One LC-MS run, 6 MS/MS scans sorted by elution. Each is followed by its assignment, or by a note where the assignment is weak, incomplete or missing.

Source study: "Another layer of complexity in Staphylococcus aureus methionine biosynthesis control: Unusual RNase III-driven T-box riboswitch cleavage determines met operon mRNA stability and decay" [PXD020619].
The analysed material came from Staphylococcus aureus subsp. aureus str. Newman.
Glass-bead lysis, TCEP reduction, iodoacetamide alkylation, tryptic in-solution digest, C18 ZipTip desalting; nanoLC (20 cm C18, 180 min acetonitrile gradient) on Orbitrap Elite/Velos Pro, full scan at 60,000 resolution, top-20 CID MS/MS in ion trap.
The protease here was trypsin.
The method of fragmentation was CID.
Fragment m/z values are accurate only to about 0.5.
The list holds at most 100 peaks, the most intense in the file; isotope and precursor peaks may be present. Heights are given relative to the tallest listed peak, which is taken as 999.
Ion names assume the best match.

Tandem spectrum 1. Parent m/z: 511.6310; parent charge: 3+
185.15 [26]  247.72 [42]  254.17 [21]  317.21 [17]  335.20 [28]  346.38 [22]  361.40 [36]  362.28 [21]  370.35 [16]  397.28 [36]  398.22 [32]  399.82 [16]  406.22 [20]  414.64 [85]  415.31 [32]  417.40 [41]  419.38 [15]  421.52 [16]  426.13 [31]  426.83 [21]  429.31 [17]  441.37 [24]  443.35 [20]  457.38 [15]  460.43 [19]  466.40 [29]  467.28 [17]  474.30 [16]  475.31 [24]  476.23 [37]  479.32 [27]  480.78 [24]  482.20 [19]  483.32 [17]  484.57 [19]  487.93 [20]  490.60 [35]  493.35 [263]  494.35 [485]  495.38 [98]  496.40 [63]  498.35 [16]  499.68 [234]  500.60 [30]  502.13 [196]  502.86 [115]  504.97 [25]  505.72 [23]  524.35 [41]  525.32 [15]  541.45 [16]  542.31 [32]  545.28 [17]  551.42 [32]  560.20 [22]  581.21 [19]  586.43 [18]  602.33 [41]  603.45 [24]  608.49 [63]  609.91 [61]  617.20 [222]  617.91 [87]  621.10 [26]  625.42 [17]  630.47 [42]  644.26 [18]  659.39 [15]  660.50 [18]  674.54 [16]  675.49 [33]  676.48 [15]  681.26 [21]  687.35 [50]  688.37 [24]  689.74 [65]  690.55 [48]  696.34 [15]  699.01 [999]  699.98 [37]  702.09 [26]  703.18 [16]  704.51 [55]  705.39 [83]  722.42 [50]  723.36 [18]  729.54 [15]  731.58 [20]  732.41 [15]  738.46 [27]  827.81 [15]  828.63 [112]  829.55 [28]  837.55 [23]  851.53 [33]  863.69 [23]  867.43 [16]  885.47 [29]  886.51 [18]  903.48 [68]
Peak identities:
185.15: y1 +R(+10.01)
397.28: y3 +VI
494.35: y4 +P
630.47: y5 +K(+8.01)
731.58: y6 +T
828.63: y7 +P
414.64: y7++
617.20: y10++ +NQY
699.01: y11++ +Y
542.31: b4
705.39: b5 +Y
903.48: b7 +PT
524.35: b4-H2O
687.35: b5-H2O
495.38: y4 M+1
525.32: b4-H2O M+1
829.55: y7 M+1
Possible identities:
1) K(+8.01)YNQYPTK(+8.01)PVIR(+10.01), firm, 99%
Monoisotopic mass: 1531.8721 Da
Mass error: -0.6 ppm
Cleavages seen: 9 of 11
Protein match: Dihydrolipoyllysine-residue succinyltransferase component of 2-oxoglutarate dehydrogenase complex (odhB, Q99U75)
Residues: 182-193
Taxon: Staphylococcus aureus
Neutral mass: 1531.871 Da

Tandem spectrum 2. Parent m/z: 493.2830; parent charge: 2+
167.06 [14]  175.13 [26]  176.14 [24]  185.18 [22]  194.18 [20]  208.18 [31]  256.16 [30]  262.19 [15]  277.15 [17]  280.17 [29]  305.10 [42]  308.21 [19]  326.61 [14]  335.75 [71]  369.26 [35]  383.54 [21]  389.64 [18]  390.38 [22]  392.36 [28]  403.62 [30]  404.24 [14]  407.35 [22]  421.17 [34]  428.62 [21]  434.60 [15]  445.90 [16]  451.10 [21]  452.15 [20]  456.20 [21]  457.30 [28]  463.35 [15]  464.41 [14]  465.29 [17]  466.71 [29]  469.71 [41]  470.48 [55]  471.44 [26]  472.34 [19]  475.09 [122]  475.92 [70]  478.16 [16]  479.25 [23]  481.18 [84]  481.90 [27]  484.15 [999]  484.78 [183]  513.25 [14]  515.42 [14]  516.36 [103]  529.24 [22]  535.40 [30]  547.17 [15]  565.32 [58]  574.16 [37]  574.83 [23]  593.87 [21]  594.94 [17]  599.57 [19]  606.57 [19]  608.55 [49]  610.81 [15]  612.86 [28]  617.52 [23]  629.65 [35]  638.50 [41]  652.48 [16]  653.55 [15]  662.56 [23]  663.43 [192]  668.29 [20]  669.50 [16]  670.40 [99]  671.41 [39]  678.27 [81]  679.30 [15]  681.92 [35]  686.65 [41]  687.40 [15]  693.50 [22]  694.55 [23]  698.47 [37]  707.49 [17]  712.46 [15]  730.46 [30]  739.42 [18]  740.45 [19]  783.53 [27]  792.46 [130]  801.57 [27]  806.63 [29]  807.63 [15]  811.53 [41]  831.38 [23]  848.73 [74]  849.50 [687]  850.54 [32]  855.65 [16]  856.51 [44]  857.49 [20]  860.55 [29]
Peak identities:
185.18: y1 +R(+10.01)
256.16: y2 +A
369.26: y3 +I
516.36: y4 +F
663.43: y5 +F
792.46: y6 +E
849.50: y7 +G
194.18: b2 +K(+8.01)G
730.46: b6
801.57: b7 +A
783.53: b7-H2O
484.15: parent-H2O++
850.54: y7 M+1
Possible identities:
1) K(+8.01)GEFFIAR(+10.01), firm, 99%
Monoisotopic mass: 984.5512 Da
Mass error: +0.3 ppm
Cleavages seen: 7 of 7
Protein match: UPF0637 protein NWMN_0972 (NWMN_0972, A6QFW2)
Residues: 165-172
Taxon: Staphylococcus aureus
Neutral mass: 984.551 Da

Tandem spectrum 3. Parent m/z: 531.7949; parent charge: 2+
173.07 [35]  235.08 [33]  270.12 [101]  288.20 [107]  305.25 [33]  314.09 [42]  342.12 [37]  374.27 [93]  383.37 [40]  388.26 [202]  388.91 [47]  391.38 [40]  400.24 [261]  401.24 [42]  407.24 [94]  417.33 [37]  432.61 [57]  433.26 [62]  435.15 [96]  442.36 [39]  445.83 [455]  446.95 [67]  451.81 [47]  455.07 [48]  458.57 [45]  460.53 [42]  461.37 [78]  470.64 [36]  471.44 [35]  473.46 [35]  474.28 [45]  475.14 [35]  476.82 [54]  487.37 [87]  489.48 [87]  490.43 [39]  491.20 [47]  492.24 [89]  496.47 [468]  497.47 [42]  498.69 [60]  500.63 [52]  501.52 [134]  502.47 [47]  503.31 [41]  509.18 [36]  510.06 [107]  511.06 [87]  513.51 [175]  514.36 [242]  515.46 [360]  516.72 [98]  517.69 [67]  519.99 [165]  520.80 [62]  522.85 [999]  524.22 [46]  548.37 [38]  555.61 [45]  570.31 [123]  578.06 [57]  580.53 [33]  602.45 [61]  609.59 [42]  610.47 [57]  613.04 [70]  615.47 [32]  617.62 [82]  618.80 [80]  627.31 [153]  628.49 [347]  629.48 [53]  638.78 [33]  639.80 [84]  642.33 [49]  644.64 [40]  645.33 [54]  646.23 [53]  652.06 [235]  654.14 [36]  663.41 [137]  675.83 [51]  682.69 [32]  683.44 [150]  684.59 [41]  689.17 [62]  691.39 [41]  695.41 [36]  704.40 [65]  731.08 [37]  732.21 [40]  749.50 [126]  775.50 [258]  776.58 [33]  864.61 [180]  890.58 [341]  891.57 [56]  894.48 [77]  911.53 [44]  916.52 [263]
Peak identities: nothing assigned
Possible identities: unidentified
Neutral mass: 1061.575 Da

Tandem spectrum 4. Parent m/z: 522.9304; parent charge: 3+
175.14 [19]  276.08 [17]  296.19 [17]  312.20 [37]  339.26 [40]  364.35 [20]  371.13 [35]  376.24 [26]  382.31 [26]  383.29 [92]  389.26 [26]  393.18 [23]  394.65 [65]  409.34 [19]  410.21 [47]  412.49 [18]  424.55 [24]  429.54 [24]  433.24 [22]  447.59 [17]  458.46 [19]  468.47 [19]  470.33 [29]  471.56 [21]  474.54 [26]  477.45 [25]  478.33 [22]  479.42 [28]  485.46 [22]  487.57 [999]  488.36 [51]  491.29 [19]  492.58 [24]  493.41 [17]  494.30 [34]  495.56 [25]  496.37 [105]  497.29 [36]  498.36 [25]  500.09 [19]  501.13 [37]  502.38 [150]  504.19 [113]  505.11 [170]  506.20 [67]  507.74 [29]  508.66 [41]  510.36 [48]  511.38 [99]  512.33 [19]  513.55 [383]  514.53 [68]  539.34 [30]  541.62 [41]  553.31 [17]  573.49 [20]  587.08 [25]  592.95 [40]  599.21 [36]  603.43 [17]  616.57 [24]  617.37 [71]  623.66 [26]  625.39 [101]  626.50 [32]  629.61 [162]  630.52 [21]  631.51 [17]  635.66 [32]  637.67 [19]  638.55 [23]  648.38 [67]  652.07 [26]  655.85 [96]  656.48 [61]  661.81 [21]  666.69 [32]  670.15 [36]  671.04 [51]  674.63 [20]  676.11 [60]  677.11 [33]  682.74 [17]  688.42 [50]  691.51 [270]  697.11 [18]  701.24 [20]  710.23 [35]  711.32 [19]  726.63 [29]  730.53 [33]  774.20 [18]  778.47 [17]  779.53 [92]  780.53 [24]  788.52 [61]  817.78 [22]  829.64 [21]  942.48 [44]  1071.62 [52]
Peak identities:
312.20: y2 +HR
383.29: y3 +A
496.37: y4 +I
625.39: y5 +E
788.52: y6 +Y
655.85: y10++
691.51: y11++ +A
485.46: b4
648.38: b5 +Y
779.53: b6 +M
942.48: b7 +Y
1071.62: b8 +E
592.95: b9++ +I
497.29: y4 M+1
626.50: y5 M+1
780.53: b6 M+1
Possible identities:
1) (+57.02)-KALDYMYEIAHR, fair, 75%
2) K(+57.02)ALDYMYEIAHR, speculative, 15%
Protein match: Putative dipeptidase SAV1751 (SAV1751, Q7A2R1)
Residues: 44-55
Taxon: Staphylococcus aureus
Neutral mass: 1565.769 Da

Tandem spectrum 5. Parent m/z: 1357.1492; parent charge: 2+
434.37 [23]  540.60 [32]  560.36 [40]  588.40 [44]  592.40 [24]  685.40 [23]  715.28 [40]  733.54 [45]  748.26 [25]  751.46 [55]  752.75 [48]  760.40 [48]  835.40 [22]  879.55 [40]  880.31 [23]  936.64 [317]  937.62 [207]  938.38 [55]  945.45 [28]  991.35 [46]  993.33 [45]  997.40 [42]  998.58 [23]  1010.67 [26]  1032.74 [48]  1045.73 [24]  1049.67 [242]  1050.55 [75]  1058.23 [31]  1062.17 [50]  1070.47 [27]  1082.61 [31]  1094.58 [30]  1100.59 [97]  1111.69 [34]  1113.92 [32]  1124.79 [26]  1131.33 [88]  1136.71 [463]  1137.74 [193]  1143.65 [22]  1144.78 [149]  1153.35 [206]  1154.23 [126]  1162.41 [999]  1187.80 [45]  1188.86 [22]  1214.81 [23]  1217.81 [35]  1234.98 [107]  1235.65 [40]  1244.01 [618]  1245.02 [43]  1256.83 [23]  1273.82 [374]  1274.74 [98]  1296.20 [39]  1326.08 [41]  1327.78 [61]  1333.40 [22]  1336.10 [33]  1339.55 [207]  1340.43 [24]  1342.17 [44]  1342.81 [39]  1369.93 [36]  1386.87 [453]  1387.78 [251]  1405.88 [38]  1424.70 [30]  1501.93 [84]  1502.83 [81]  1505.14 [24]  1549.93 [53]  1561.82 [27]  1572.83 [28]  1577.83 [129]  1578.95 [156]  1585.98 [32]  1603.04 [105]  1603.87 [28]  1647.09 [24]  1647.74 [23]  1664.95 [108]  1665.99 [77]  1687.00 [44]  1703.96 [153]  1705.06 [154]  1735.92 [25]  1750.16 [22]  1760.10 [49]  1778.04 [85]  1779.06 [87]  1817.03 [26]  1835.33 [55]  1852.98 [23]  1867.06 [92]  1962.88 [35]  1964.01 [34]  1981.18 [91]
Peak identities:
588.40: y5
879.55: y7 +QY
936.64: y8 +G
1049.67: y9 +L
1136.71: y10 +S
1273.82: y11 +H
1386.87: y12 +L
1501.93: y13 +D
1603.04: y14 +T
1703.96: y15 +T
1867.06: y16 +Y
1981.18: y17 +N
1162.41: y21++
1244.01: y22++ +Y
1010.67: b9
1111.69: b10 +T
1327.78: b12 +TD
1577.83: b14 +LH
1664.95: b15 +S
1778.04: b16 +L
1032.74: y9-NH3
1256.83: y11-NH3
1369.93: y12-NH3
1585.98: y14-NH3
1687.00: y15-NH3
1153.35: y21-H2O++
1234.98: y22-H2O++
1094.58: b10-NH3
1760.10: b16-H2O
1817.03: b17-H2O
937.62: y8 M+1
1050.55: y9 M+1
1137.74: y10 M+1
1274.74: y11 M+1
1387.78: y12 M+1
1502.83: y13 M+1
1578.95: b14 M+1
1603.87: y14 M+1
1665.99: b15 M+1
1705.06: y15 M+1
1779.06: b16 M+1
Possible identities:
1) (+57.02)-GIYPSSANYTTDLHSLGQYVQEGR, tentative, 55%
Neutral mass: 2712.284 Da

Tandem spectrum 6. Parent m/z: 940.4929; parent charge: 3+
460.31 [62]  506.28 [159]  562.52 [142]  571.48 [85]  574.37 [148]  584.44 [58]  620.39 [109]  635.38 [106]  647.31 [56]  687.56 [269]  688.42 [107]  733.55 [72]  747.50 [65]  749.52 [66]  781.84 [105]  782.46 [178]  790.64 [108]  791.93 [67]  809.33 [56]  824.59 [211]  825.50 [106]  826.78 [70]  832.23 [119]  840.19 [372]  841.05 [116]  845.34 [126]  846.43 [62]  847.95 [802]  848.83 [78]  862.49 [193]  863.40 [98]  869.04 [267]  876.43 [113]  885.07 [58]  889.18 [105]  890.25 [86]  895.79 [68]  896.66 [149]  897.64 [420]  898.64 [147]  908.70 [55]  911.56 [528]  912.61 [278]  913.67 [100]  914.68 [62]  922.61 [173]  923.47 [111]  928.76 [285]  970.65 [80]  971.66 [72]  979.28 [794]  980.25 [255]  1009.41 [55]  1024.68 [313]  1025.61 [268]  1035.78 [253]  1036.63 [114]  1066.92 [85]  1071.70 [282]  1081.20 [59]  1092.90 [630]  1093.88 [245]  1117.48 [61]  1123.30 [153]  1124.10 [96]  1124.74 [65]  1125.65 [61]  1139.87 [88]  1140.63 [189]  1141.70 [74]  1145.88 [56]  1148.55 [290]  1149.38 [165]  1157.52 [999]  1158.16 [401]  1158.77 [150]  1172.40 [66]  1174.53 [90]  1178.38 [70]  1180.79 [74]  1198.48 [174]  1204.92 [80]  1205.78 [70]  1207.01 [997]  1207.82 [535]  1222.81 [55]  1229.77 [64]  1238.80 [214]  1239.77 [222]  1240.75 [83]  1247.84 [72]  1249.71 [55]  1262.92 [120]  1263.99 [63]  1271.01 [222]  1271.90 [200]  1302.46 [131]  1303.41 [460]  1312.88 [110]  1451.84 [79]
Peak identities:
460.31: y4
574.37: y5 +N
687.56: y6 +I
824.59: y7 +H
911.56: y8 +S
1024.68: y9 +I
1238.80: y11 +DV
1451.84: y13 +NV
790.64: y14++ +Q
840.19: y15++ +V
897.64: y16++ +D
979.28: y17++ +Y
1035.78: y18++ +L
1092.90: y19++ +N
1157.52: y20++ +E
1207.01: y21++ +V
1271.01: y22++ +K
506.28: b4
635.38: b5 +E
749.52: b6 +N
862.49: b7 +L
1140.63: b9 +YD
1239.77: b10 +V
1066.92: b18++
1123.30: b19++ +I
847.95: y22+++ or b14++
688.42: y6 M+1
825.50: y7 M+1
863.40: b7 M+1
912.61: y8 M+1
1141.70: b9 M+1
1240.75: b10 M+1
Possible identities:
1) MFKVENLYDVQNVDVISHINTALR picked at isotope +1, fair, 80%
2) MFKVENLYDVQN(+0.98)VDVISHINTALR, speculative, 10%
3) MFKVENLYDVQ(+0.98)NVDVISHINTALR, speculative, 5%
Protein match: Protein translocase subunit SecA 1 (secA1, A6QF62)
Residues: 278-301
Taxon: Staphylococcus aureus
Neutral mass: 2818.457 Da (M+1 peak)